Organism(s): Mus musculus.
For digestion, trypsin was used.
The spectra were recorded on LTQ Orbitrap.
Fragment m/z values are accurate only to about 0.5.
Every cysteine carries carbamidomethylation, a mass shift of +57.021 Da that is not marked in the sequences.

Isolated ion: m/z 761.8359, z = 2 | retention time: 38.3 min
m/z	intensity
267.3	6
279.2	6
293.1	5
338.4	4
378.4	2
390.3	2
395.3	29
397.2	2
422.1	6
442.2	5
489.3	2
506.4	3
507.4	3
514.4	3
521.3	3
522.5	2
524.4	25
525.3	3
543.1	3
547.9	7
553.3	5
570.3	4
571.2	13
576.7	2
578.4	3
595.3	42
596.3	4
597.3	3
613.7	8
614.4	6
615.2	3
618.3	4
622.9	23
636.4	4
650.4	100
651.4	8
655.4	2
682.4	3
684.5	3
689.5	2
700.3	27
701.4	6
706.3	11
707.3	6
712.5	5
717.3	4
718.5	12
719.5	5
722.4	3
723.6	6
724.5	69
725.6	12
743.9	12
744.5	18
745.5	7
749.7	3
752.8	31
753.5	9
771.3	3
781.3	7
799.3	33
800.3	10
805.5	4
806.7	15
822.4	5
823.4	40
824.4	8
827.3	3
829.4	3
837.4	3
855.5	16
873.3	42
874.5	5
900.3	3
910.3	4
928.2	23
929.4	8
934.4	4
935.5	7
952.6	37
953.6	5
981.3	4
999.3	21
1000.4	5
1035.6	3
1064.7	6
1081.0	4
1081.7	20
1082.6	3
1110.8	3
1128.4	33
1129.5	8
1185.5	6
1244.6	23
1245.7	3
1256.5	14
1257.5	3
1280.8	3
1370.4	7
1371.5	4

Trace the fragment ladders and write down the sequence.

Since the precursor at m/z 761.8359 has charge 2+, its neutral mass is 1521.657 Da.

y ladder (C-terminus first), start = water + proton (19.018):
y2 267.3: +248.3 = a gap consistent with F + T, or M(+15.99) + T
y? 395.3: +128.0 = a gap consistent with K/Q, or A + G
y? 524.4: +129.1 = E
y? 595.3: +70.9 = A
y? 724.5: +129.2 = E
y? 823.4: +98.9 = V
y? 952.6: +129.2 = E
y? 1244.6: +292.0 = a gap consistent with E + Y
Beyond the last y ion, up to the whole peptide (MH+): 278.1 = a gap consistent with D + Y, or F + M, or M + M(+15.99)

The b series is read from the N-terminus and starts from a proton (1.007):
b2 279.2: +278.2 = a gap consistent with D + Y, or F + M, or M + M(+15.99)
b3 442.2: +163.0 = Y
b4 571.2: +129.0 = E
b5 700.3: +129.1 = E
b6 799.3: +99.0 = V
b8 999.3: +200.0 = a gap consistent with A + E, or L/I + S, or T + V
b9 1128.4: +129.1 = E
b10 1185.5: +57.1 = G
b11 1256.5: +71.0 = A
From the end of the b ladder to the whole peptide (MH+, less water): 248.2 = a gap consistent with F + T, or M(+15.99) + T

So far the sequence reads <278.2>YEEVEAEGA<248.3>, with masses in place of the unread parts.

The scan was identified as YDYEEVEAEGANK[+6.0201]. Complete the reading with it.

278.2 Da is YD, whose residues add up to 278.090.
248.3 Da is NK[+6.0201], whose residues add up to 248.158.
Peptide mass: 1521.657 Da (calculated).

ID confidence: high, 99%
Peaks accounted for: y2 at 267.3; y4 at 395.3; y5 at 524.4; y6 at 595.3; y7 at 724.5; y8 at 823.4; y9 at 952.6; y11 at 1244.6; y11 2+ at 622.9; b2 at 279.2; b3 at 442.2; b4 at 571.2; b5 at 700.3; b6 at 799.3; b8 at 999.3; b9 at 1128.4; b10 at 1185.5; b11 at 1256.5; y5-H2O at 506.4; y7-H2O at 706.3; y9-NH3 at 935.5; b4-H2O at 553.3; b6-H2O at 781.3; b7-H2O at 910.3; a6 at 771.3; a7 at 900.3; parent-H2O 2+ at 752.8; y5 iso1 at 525.3; y6 iso1 at 596.3; b5 iso1 at 701.4; y7 iso1 at 725.6; b6 iso1 at 800.3; y8 iso1 at 824.4; y9 iso1 at 953.6; b8 iso1 at 1000.4; b9 iso1 at 1129.5; y11 iso1 at 1245.7; b11 iso1 at 1257.5